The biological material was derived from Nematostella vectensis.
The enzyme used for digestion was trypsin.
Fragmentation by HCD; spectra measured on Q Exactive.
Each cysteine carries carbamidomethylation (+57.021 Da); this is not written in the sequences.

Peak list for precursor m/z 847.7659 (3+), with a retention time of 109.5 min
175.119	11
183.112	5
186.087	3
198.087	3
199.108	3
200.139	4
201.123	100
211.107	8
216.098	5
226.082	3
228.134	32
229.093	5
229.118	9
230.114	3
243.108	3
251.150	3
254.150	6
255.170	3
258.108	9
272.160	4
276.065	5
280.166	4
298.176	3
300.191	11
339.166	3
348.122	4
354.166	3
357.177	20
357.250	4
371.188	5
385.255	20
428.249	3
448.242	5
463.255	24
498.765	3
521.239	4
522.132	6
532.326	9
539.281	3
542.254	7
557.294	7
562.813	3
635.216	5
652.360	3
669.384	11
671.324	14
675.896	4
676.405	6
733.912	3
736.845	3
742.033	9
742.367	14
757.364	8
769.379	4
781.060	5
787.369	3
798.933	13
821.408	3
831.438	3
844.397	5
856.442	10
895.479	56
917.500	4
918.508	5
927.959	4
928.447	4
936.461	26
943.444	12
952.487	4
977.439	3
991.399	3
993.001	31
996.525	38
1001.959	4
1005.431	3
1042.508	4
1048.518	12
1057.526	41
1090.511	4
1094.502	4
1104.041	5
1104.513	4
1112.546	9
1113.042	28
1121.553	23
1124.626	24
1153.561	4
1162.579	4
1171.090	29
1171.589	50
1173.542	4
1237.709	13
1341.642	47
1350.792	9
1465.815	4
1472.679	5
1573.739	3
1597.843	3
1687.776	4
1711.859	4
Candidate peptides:
1) TVVQELCDMDLLKTPEHFPIR, probability 99%
Modified residues: only the fixed ones; Formula: C112H181N29O34S2; Calculated mass: 2540.2767 Da; Precursor mass error: -0.3 ppm; Share of listed intensity explained: 70%; Backbone bonds with an ion: 17 of 20; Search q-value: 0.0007; From protein: Vitellogenin (NEMVEDRAFT_v1g205229, A7S177); Residues: 493-513; Organism: Nematostella vectensis; Observed mass: 2540.276 Da; Peptide ends: one end was not made by the enzyme; Order not shown by the fragments: T1-V2, P15-E16, P19-I20
Ions assigned:
ion	m/z
b2	201.123
y7	895.479
y19++ isotope	1171.589
y17++	1057.526
y8	996.525
internal VQ	228.134
y16++	993.001
y19++	1171.090
y18-NH3++	1113.042
y15++	936.461
y9	1124.626
y18++	1121.553
internal VQE	357.177
y3	385.255
y10	1237.709
y13++	798.933
y17-H2O++	1048.518
y5	669.384
y1	175.119
b3	300.191
y14++	856.442
y18-H2O++	1112.546
y4	532.326
internal QE	258.108
y11	1350.792
internal DL	229.118
b5	557.294
internal CDMD	522.132
y19+++	781.060
internal CD	276.065
b2-H2O	183.112
y7++	448.242
b16-H2O++	927.959
y19-NH3++	1162.579
b16-NH3++	928.447
y12	1465.815
internal VQ-CO	200.139
y11++	675.896
internal TP	199.108
internal QE-CO	230.114
b4	428.249
y8++	498.765
b5-H2O	539.281
internal VQE-H2O	339.166
y9++	562.813
b6-H2O	652.360